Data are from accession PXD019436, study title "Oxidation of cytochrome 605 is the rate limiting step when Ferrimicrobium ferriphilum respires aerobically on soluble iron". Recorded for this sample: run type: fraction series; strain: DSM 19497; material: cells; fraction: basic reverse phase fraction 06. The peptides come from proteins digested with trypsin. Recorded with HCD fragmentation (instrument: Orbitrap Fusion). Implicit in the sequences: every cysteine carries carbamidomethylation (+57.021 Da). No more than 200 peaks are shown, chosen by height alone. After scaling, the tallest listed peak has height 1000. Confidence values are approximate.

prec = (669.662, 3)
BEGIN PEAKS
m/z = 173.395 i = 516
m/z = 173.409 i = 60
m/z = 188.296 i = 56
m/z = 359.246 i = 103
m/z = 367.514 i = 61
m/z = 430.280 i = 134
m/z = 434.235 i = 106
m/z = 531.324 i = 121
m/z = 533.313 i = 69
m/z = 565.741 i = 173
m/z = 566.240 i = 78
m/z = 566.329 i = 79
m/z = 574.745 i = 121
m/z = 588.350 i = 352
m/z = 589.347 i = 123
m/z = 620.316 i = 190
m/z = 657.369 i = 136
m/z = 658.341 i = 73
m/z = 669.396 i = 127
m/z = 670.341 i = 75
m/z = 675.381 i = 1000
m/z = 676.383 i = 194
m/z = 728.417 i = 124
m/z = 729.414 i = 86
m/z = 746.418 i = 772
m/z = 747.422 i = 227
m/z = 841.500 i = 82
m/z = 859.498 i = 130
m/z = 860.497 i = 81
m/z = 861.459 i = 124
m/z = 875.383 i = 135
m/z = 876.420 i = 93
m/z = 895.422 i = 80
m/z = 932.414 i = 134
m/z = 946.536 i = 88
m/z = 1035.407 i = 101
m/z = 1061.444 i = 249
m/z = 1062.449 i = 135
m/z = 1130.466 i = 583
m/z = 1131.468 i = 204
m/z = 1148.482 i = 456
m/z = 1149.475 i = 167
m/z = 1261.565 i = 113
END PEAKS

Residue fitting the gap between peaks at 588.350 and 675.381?
The gap is 87.031, which matches serine (S), residue mass 87.032.

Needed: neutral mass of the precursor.
2005.964 Da, which is the difference m/z − 1.00728 multiplied by 3.

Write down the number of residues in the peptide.
Its length is 20 residues.

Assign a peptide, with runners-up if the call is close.
  LGLEAM[Oxidation]DEGESLASGTALAR 99%

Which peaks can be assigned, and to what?
y3 at 359.246; y4 at 430.280; y5 at 531.324; y6 at 588.350; y7-18 at 657.369; y7 at 675.381; y7+i at 676.383; y8-18 at 728.417; y8-18+i at 729.414; y8 at 746.418; y8+i at 747.422; y9-18 at 841.500; y9 at 859.498; y9+i at 860.497; b8 at 875.383; b9 at 932.414; y10 at 946.536; b10 at 1061.444; b10+i at 1062.449; b11-18 at 1130.466; b11-18+i at 1131.468; b11 at 1148.482; b11+i at 1149.475; b12 at 1261.565